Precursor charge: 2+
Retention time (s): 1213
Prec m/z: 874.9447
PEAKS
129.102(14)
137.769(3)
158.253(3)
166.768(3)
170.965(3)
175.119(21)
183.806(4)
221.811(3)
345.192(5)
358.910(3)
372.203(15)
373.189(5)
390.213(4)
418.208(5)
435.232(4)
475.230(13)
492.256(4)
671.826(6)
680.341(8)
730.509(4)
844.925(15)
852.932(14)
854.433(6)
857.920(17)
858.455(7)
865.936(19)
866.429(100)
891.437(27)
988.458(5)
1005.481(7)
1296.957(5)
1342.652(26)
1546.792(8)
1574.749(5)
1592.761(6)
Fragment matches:
y1: 175.12
b3-H2O: 372.20
b3-NH3: 373.19
b3: 390.21
y3-NH3: 418.21
y3: 435.23
y4-NH3: 475.23
y4: 492.26
y12-NH3²⁺: 671.83
y12²⁺: 680.34
b7: 858.46
precursor-H2O²⁺: 865.94
precursor-NH3²⁺: 866.43
y8: 891.44
y9-NH3: 988.46
y9: 1005.48
y12-NH3: 1342.65
b14: 1574.75
Assignment: KFNPTRNPSQSGPYR
Chance of being right: 0.90
Chemical formula: C76H117N25O23
Error: -0.3 ppm
Bond coverage: 6 of 14
From protein: Small exported membrane protein 1 (PF3D7_0702400, Q8IC43)
Organism: Plasmodium falciparum
Precursor neutral mass: 1747.875 Da

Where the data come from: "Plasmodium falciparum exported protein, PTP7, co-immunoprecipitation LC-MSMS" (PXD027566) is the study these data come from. The origin of the sample is Plasmodium falciparum 3D7. The study characterises PTP7 (PF3D7_0301700), an exported Plasmodium falciparum protein at the Maurer's clefts involved in trafficking the virulence protein EMP1 to the red blood cell surface. GFP-tagged PTP7 was immunoprecipitated from infected red blood cell lysates with GFP-Trap and co-purifying proteins were identified by LC-MS/MS. Recorded for this sample: material: infected red blood cells, mid-trophozoite stage; genotype: PTP7-GFP endogenous tag; treatment: GFP-Trap pull-down of PTP7-GFP; time: mid-trophozoite stage; medium: RPMI 1640 with human serum and AlbuMAX II, human red blood cells; extract: co-immunoprecipitation eluate (GFP-Trap). The digest was prepared with trypsin. Acquisition was done on Q Exactive HF.